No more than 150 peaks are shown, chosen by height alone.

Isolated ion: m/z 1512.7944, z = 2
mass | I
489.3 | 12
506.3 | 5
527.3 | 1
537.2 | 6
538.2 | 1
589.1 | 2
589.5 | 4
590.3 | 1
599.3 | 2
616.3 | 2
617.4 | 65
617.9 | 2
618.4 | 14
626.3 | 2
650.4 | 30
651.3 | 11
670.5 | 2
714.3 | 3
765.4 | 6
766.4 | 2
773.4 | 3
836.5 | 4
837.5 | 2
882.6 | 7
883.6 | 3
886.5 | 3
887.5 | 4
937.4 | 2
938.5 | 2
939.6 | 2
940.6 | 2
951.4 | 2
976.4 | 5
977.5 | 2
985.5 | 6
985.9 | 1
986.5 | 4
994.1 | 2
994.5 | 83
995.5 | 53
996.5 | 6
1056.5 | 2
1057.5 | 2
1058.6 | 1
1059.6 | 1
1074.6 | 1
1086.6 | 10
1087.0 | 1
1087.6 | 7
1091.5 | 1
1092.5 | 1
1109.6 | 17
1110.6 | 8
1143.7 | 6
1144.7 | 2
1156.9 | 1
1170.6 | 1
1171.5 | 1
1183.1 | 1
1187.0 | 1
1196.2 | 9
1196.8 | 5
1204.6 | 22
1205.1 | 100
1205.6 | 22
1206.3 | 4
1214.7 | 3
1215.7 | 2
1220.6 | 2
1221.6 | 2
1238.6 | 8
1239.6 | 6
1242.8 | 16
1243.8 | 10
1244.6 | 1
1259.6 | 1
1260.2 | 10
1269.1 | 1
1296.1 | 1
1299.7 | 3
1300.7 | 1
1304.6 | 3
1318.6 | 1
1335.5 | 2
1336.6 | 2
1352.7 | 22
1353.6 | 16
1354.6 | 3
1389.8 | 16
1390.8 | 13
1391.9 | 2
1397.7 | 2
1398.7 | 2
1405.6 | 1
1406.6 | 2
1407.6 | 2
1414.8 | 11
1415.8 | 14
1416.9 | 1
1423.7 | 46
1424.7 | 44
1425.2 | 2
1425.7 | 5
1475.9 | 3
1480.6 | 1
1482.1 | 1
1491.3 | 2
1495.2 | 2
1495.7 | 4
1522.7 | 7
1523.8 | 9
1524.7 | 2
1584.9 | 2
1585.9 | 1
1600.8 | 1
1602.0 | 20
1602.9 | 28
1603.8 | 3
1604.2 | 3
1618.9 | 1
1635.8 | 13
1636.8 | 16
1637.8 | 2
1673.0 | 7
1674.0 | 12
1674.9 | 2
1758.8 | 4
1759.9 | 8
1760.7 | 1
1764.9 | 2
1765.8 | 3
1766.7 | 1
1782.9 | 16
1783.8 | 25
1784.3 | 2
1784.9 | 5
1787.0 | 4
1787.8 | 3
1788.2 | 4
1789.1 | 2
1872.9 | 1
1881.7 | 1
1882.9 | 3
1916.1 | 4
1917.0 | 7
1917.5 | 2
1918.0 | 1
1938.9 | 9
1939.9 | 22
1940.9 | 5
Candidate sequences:
  [+304.2071]-LAQPPAGFGVFLVANEDGTADIFTGGR (very strong)
Elemental formula: C131[13C]7H211N33[15N]2O41
Monoisotopic mass: 3023.5677 Da
Precursor error: +2.2 ppm
Matched intensity: 58%
Bonds covered: 18 of 26
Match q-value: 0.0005
From protein: AAA ATPase forming ring-shaped complexes (arc, A0A291Q4L0)
Location: 91-117
Species: Streptomyces formicae
Measured neutral mass: 3023.574 Da
Stretches of unproven order: L1-A2, P4-A6, G18-T19, F23-R27
Fragment ions:
537.2,y5
650.4,y6
765.4,y7
836.5,y8
994.5,y10
1109.6,y11
1238.6,y12
1352.7,y13
1423.7,y14
1522.7,y15
1635.8,y16
1782.9,y17
1938.9,y19
1204.6,y24 2+
489.3,b2
617.4,b3
882.6,b6
939.6,b7
1086.6,b8
1143.7,b9
1242.8,b10
1389.8,b11
1602.0,b13
1673.0,b14
1787.0,b15
1916.1,b16
976.4,y10-H2O
1220.6,y12-H2O
1406.6,y14-NH3
1765.8,y17-NH3
1584.9,b13-NH3
589.5,a3
1214.7,a10
538.2,y5 M+1
651.3,y6 M+1
766.4,y7 M+1
837.5,y8 M+1
883.6,b6 M+1
940.6,b7 M+1
995.5,y10 M+1
1110.6,y11 M+1
1144.7,b9 M+1
1239.6,y12 M+1
1243.8,b10 M+1
1353.6,y13 M+1
1390.8,b11 M+1
1407.6,y14-NH3 M+1
1424.7,y14 M+1
1585.9,b13-NH3 M+1
1636.8,y16 M+1
1766.7,y17-NH3 M+1

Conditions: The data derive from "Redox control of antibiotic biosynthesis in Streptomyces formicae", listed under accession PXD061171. In terms of species, the sample is from Streptomyces formicae. Recorded for this sample: material: whole-cell biomass; medium: SFM agar; time: 5 days growth. The proteins were cleaved with trypsin. Spectra were recorded on Orbitrap Eclipse using CID fragmentation. Fragment m/z values are accurate only to about 0.5.